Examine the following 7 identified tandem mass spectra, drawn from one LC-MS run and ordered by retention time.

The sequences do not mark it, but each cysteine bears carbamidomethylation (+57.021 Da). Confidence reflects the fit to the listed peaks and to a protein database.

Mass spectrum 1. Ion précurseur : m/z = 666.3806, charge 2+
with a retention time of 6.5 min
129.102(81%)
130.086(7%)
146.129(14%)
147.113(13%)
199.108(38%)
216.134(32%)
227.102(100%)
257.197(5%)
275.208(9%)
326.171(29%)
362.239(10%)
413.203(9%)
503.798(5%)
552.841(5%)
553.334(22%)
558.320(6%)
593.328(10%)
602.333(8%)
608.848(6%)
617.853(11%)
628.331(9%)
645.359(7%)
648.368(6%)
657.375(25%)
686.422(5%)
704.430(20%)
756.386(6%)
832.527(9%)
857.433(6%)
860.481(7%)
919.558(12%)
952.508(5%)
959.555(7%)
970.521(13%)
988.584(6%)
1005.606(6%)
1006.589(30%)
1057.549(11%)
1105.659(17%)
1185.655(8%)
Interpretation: PEVSSKGATISKK
Confidence: near certain, 99%
Matched intensity: 90%
Ions assigned: 129.10 -> y1-H2O, 130.09 -> y1-NH3, 147.11 -> y1, 199.11 -> a2, 216.13 -> int(SK), 227.10 -> b2, 257.20 -> y2-H2O, 275.21 -> y2, 326.17 -> b3, 362.24 -> y3, 413.20 -> b4, 503.80 -> y10^2, 553.33 -> y11^2, 593.33 -> b12^2, 608.85 -> y12-H2O^2, 617.85 -> y12^2, 628.33 -> b6, 657.38 -> precursor-H2O^2, 686.42 -> y7-H2O, 704.43 -> y7, 756.39 -> b8, 832.53 -> y8, 857.43 -> b9, 919.56 -> y9, 952.51 -> b10-H2O, 970.52 -> b10, 988.58 -> y10-H2O, 1006.59 -> y10, 1057.55 -> b11, 1105.66 -> y11, 1185.66 -> b12

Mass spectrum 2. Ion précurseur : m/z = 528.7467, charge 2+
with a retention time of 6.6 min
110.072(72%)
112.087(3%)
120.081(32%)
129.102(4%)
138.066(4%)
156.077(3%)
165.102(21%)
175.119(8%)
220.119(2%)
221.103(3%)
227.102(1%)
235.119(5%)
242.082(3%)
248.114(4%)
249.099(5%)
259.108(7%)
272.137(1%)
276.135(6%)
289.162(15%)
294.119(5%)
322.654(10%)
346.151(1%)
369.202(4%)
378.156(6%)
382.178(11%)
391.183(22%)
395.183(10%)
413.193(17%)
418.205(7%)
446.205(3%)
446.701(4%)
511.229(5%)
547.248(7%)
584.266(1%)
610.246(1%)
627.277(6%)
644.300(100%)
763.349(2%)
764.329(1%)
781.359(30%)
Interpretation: FQHPEENR
Confidence: near certain, 99%
Matched intensity: 84%
Ions assigned: 110.07 -> imm(H), 112.09 -> imm(R-NH3), 120.08 -> imm(F), 175.12 -> y1, 227.10 -> int(PE), 235.12 -> int(HP), 259.11 -> b2-NH3, 272.14 -> y2-NH3, 276.14 -> b2, 289.16 -> y2, 322.65 -> y5^2, 382.18 -> y6-H2O^2, 391.18 -> y6^2, 395.18 -> b3-H2O, 413.19 -> b3, 418.21 -> y3, 446.21 -> y7-H2O^2, 446.70 -> y7-NH3^2, 547.25 -> y4, 627.28 -> y5-NH3, 644.30 -> y5, 763.35 -> y6-H2O, 764.33 -> y6-NH3, 781.36 -> y6

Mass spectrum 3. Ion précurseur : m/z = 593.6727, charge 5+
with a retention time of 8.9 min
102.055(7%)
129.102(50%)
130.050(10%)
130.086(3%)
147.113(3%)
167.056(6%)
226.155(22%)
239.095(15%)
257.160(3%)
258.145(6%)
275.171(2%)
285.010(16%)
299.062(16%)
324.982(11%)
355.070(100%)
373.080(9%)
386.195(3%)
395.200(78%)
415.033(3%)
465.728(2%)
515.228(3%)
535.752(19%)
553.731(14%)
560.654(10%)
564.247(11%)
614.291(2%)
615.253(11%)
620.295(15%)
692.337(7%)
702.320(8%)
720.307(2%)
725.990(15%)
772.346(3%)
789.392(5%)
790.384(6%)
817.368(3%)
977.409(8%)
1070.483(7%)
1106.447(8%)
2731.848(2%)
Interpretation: (+42.01)-SSDDKSKSNDPKTEPKNCDPKCEQK
Confidence: very likely, 90%
Matched intensity: 51%
Ions assigned: 102.06 -> a1, 129.10 -> y1-H2O, 130.05 -> b1, 130.09 -> y1-NH3, 147.11 -> y1, 257.16 -> y2-H2O, 258.15 -> y2-NH3, 275.17 -> y2, 386.20 -> y6-H2O^2, 395.20 -> y6^2, 515.23 -> int(PKCE), 553.73 -> b10^2, 564.25 -> y4, 615.25 -> int(PKNCD), 620.30 -> y15^3, 692.34 -> y5, 702.32 -> y11^2, 725.99 -> b19^3, 772.35 -> b7-H2O, 789.39 -> y6, 817.37 -> y13^2, 1106.45 -> b10

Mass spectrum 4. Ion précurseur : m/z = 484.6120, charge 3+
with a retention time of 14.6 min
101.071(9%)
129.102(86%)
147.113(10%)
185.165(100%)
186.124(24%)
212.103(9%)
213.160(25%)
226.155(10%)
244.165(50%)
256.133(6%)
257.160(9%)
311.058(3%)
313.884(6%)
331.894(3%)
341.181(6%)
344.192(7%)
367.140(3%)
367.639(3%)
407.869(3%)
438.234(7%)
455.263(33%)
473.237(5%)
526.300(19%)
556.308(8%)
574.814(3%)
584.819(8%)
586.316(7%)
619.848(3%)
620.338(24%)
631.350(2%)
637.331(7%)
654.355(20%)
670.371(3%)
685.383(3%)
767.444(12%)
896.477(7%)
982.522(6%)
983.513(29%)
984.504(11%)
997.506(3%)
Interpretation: LVAGKSQ(+0.98)IQAPNPK
Confidence: near certain, 99%
Matched intensity: 88%
Ions assigned: 101.07 -> imm(Q), 129.10 -> y1-H2O, 147.11 -> y1, 185.17 -> a2, 186.12 -> int(GK), 212.10 -> int(PN), 213.16 -> b2, 226.16 -> b5-H2O^2, 244.17 -> y2, 257.16 -> int(AGK), 341.18 -> y3-NH3, 344.19 -> int(AGKS), 438.23 -> y4-NH3, 455.26 -> y4, 526.30 -> y5, 556.31 -> y10^2, 584.82 -> y11^2, 620.34 -> y12^2, 637.33 -> y6-NH3, 654.36 -> y6, 685.38 -> b7, 767.44 -> y7, 896.48 -> y8, 983.51 -> y9

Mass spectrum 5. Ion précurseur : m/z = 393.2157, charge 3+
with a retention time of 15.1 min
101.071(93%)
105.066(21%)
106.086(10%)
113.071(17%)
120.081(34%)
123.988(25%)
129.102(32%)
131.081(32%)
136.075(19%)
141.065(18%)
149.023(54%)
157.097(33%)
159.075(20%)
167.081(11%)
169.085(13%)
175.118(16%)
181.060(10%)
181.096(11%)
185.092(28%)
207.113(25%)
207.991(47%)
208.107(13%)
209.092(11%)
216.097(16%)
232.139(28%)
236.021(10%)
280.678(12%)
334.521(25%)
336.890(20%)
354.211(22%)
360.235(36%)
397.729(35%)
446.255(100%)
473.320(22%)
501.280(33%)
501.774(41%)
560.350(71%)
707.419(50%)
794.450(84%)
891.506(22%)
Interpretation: ASQPSFSIKGR
Confidence: near certain, 99%
Matched intensity: 70%
Ions assigned: 101.07 -> imm(Q), 120.08 -> imm(F), 131.08 -> a2, 141.07 -> b2-H2O, 157.10 -> int(PS-CO), 159.08 -> b2, 167.08 -> int(PS-H2O), 175.12 -> y1, 185.09 -> int(PS), 216.10 -> int(SQ), 232.14 -> y2, 280.68 -> y5^2, 354.21 -> y6^2, 360.24 -> y3, 397.73 -> y7^2, 446.26 -> y8^2, 473.32 -> y4, 501.28 -> y9-H2O^2, 501.77 -> y9-NH3^2, 560.35 -> y5, 707.42 -> y6, 794.45 -> y7, 891.51 -> y8

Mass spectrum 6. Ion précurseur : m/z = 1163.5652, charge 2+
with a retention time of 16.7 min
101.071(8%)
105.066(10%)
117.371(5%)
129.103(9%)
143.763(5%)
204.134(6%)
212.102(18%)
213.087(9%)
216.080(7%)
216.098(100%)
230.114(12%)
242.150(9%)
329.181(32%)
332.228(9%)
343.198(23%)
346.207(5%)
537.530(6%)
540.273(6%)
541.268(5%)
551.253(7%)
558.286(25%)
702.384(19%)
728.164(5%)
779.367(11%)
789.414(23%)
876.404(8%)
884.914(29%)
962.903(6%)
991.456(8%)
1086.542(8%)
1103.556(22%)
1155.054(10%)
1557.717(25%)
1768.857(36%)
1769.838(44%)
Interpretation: SQIQTPNPNQDQWSGQNAKGK
Confidence: very likely, 90%
Matched intensity: 81%
Ions assigned: 101.07 -> imm(Q), 129.10 -> y1-H2O, 204.13 -> y2, 212.10 -> int(PN), 216.10 -> b2, 230.11 -> int(QT), 242.15 -> int(QI), 329.18 -> b3, 332.23 -> y3, 343.20 -> int(IQT), 540.27 -> b5-H2O, 541.27 -> b5-NH3, 551.25 -> int(PNPNQ), 558.29 -> b5, 702.38 -> y7, 779.37 -> y14^2, 789.41 -> y8, 876.40 -> y16-NH3^2, 884.91 -> y16^2, 1086.54 -> y10-NH3, 1103.56 -> y10, 1155.05 -> precursor-NH3^2, 1557.72 -> y14, 1768.86 -> y16

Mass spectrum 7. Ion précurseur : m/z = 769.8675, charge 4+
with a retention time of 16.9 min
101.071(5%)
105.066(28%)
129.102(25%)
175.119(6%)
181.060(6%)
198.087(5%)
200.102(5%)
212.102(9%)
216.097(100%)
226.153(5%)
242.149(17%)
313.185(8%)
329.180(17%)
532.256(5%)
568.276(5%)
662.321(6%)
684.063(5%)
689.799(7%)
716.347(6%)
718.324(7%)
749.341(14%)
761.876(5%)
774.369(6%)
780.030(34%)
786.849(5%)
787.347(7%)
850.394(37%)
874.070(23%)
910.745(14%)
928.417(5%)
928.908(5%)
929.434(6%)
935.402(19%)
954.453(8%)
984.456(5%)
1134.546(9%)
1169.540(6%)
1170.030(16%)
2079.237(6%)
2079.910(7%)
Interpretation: SQIQAPNPKQEPWHGEN(+0.98)AKGESGQSTNR
Confidence: near certain, 99%
Matched intensity: 67%
Ions assigned: 101.07 -> imm(Q), 175.12 -> y1, 198.09 -> b2-H2O, 200.10 -> int(QA), 212.10 -> int(PN), 216.10 -> b2, 226.15 -> int(PK), 242.15 -> int(QI), 313.19 -> int(IQA), 329.18 -> b3, 532.26 -> y10^2, 662.32 -> y6, 718.32 -> y14^2, 749.34 -> y7, 780.03 -> y21^3, 786.85 -> y15^2, 787.35 -> y15^2+i, 850.39 -> y23^3, 874.07 -> y24^3, 928.42 -> y17^2, 954.45 -> y26^3, 1134.55 -> y11, 1169.54 -> y21^2

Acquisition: Organism(s): Homo sapiens. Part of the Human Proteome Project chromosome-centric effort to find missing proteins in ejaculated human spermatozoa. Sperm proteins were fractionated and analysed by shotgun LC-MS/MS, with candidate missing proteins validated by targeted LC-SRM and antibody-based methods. Sample conditions: material: ejaculated spermatozoa. enzyme=trypsin. Method used for fragmentation: HCD.